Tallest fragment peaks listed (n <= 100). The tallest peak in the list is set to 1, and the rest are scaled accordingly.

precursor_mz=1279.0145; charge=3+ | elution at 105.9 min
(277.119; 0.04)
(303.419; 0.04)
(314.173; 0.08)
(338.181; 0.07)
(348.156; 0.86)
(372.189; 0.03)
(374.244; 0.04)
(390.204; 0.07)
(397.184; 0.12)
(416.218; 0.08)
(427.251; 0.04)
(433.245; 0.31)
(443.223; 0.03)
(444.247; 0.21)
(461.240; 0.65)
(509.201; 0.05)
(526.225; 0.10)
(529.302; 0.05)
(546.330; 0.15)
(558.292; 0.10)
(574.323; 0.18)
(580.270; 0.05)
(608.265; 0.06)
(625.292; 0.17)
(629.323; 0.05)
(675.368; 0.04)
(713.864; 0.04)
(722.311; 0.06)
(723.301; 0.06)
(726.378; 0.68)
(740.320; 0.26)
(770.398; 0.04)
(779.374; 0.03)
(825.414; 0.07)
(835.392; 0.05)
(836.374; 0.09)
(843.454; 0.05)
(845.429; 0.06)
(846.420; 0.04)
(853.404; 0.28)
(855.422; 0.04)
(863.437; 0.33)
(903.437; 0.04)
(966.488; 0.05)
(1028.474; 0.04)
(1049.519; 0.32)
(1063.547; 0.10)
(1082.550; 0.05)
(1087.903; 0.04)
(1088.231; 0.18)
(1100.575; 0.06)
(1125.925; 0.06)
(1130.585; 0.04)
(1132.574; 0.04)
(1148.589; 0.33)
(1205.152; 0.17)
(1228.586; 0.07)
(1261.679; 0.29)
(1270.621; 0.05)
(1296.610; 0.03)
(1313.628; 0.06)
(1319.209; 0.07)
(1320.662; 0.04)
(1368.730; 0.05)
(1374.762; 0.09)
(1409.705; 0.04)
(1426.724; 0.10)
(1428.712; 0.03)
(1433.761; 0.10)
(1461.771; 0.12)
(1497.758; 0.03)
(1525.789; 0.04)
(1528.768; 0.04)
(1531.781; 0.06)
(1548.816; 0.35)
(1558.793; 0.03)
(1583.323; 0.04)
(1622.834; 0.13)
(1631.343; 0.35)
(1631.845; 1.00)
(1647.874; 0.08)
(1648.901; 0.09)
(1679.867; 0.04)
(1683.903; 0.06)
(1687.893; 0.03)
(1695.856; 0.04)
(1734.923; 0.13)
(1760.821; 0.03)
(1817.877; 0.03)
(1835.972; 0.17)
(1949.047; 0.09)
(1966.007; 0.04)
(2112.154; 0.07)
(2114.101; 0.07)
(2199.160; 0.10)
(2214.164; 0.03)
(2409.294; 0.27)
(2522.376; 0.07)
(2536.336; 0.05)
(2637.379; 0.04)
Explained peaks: 277.119 int(EF), 348.156 b3, 374.244 int(FIL), 390.204 int(EFI), 397.184 int(PNGQ), 433.245 a4, 443.223 b4-H2O, 444.247 y4, 461.240 b4, 526.225 int(PNGQE), 546.330 a5, 558.292 y5, 574.323 b5, 580.270 int(PANPAE), 625.292 int(PNGQEV), 629.323 y6, 726.378 y7, 825.414 b8-NH3, 845.429 y8-H2O, 846.420 y8-NH3, 863.437 y8, 1049.519 y9, 1130.585 y10-H2O, 1148.589 y10, 1205.152 y22++, 1261.679 y11, 1296.610 b12-NH3, 1313.628 b12, 1319.209 y24++, 1368.730 y25++, 1374.762 y12, 1409.705 b13-NH3, 1426.724 b13, 1461.771 y13, 1525.789 y28++, 1531.781 y14-NH3, 1548.816 y14, 1622.834 y30-NH3++, 1631.343 y30++, 1631.845 y30++ M+1, 1647.874 y15, 1687.893 y31++, 1734.923 y16, 1835.972 y17, 1949.047 y18, 2112.154 y19, 2199.160 y20, 2409.294 y22, 2522.376 y23, 2637.379 y24
Sequence: AEFILPNGQEVDLPISYLTSVSSLIVWHPANPAEK (confidence 99%)
Monoisotopic mass: 3833.9880 Da; Error: +8.8 ppm; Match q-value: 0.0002; Protein match: Microtubule-associated protein 1B (MAP1B, P46821); Protein's organism: Homo sapiens

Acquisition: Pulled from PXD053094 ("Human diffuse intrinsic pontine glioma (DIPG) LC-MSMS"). The sample analysed here came from Homo sapiens. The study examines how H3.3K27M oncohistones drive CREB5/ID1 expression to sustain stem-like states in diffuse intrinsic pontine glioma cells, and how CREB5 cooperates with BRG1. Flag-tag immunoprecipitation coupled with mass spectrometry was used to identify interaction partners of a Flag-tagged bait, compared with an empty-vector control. Conditions of this sample: material: anti-Flag immunoprecipitate from whole-cell lysate; extract: Flag affinity pull-down, SDS-PAGE gel bands. Proteolytic enzyme: trypsin. The measurements used Q Exactive HF as the mass spectrometer and HCD for fragmentation.